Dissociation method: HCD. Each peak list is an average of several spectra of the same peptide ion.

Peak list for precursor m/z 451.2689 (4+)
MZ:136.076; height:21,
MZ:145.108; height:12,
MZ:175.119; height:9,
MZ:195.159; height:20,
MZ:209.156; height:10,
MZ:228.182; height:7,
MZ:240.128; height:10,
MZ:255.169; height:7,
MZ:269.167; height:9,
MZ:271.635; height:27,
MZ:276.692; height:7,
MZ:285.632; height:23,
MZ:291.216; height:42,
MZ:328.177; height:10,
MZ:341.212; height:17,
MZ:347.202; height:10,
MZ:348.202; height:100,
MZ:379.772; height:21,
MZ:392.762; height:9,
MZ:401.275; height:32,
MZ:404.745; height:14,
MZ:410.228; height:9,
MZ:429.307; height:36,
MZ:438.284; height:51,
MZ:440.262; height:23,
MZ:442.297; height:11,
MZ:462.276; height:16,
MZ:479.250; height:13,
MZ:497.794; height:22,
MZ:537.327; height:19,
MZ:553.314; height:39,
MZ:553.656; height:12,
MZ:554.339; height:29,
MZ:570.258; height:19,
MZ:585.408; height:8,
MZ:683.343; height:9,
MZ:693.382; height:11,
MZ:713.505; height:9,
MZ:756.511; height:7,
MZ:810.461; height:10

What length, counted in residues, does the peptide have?
Residue count: 11.

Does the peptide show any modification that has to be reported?
Yes. Reportable: an iTRAQ 4-plex tag on the N-terminus, an iTRAQ 4-plex tag on K1 and an iTRAQ 4-plex tag on K11.

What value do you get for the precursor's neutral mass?
1801.046 Da, the result of (m/z minus 1.00728) times 4.

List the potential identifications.
(+144.10)-K(+144.10)YDLAIEAYRK(+144.10)
Estimated confidence: secure, 99%
Alternatives: none close

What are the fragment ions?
[(136.076, "Imm-Y"), (145.108, "whole tag"), (209.156, "b1^2"), (291.216, "y1"), (341.212, "y4^2"), (348.202, "b3^2"), (404.745, "b4^2"), (429.307, "y2-18"), (440.262, "b5^2"), (462.276, "y6^2"), (497.794, "y7^2"), (554.339, "y8^2"), (693.382, "y10^2"), (810.461, "y5")]

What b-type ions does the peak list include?
b1, b3, b4 and b5.

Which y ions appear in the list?
y1, y4, y5, y6, y7, y8 and y10.

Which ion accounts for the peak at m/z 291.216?
The peak at m/z 291.216 is the ion y1, which here means the last residue (K), charge 1+.